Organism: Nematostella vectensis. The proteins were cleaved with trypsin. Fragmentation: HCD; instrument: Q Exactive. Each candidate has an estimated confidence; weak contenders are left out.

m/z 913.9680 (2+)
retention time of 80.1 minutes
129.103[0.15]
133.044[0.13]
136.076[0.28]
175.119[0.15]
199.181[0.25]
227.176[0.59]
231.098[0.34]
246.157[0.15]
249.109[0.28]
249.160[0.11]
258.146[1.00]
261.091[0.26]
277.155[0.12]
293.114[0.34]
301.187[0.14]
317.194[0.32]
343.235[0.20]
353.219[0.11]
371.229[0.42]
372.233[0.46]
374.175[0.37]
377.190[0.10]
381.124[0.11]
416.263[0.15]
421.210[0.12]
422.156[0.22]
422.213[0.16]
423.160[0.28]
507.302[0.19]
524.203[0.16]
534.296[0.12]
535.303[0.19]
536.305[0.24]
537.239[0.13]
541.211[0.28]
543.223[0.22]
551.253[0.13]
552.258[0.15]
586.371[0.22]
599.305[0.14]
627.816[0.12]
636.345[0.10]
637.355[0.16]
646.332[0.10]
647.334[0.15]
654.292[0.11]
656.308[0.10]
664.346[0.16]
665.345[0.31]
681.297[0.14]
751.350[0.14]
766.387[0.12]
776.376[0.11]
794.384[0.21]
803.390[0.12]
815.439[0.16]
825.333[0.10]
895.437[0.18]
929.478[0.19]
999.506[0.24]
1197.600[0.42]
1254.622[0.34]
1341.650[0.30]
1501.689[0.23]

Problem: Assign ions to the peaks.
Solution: y1 = 175.119; y2 = 246.157; y3 = 317.194; y4 = 416.263; y6 = 586.371; y9 = 815.439; y10 = 929.478; y13 = 1197.600; y13^2 = 599.305; y14 = 1254.622; y14^2 = 627.816; y15 = 1341.650; y16 = 1501.689; y16^2 = 751.350; b2 = 227.176; b8-H2O = 766.387; a2 = 199.181; immonium C(cam) = 133.044

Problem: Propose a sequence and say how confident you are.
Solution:
  LLVC[Carbamidomethyl]SGPGNNGGDGLVAAR [high]

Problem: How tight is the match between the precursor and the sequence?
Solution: Computed m/z 913.9625, giving +6.0 ppm error.

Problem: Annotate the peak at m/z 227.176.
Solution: m/z 227.176 is identified as b2, representing the first 2 residues (LL), charge 1+.

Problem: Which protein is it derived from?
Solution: NAD(P)H-hydrate epimerase (v1g228490, A7RPT4), residues 52 to 70.